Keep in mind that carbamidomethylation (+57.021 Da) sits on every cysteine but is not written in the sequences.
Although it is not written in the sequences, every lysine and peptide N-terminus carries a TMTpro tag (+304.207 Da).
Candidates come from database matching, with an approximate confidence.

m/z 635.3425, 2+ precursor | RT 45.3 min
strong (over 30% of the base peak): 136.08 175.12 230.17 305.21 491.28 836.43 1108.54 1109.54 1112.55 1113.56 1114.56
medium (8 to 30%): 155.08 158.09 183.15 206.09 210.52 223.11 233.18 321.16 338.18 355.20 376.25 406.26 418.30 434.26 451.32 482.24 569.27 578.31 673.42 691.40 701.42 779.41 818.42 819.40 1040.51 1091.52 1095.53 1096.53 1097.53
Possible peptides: {"EGPLSGSYR": "99%"}
Chemical formula: C49[13C]7H89N13[15N]2O18 | Precursor error: +1.5 ppm | Intensity explained: 47% | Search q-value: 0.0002 | Stretches of unproven order: P3-L4, G6-S7
Identified fragments: 136.08 = Y immonium | 155.08 = int GP | 158.09 = y1-NH3 | 175.12 = y1 | 305.21 = tag ion | 321.16 = y2-NH3 | 338.18 = y2 | 355.20 = int GPLS | 406.26 = a1 | 434.26 = b1 | 482.24 = y4 | 491.28 = b2 | 569.27 = y5 | 673.42 = a4 | 701.42 = b4 | 779.41 = y7 | 818.42 = y8-H2O | 819.40 = y8-NH3 | 836.43 = y8

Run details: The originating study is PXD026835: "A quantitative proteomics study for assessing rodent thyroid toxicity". Source organism: Rattus norvegicus. The sample: strain: Wistar (RjHan:WI), male; material: liver; fraction: 1. Enzymatic digestion was performed using trypsin. Acquisition details: instrument Q Exactive HF, fragmentation HCD.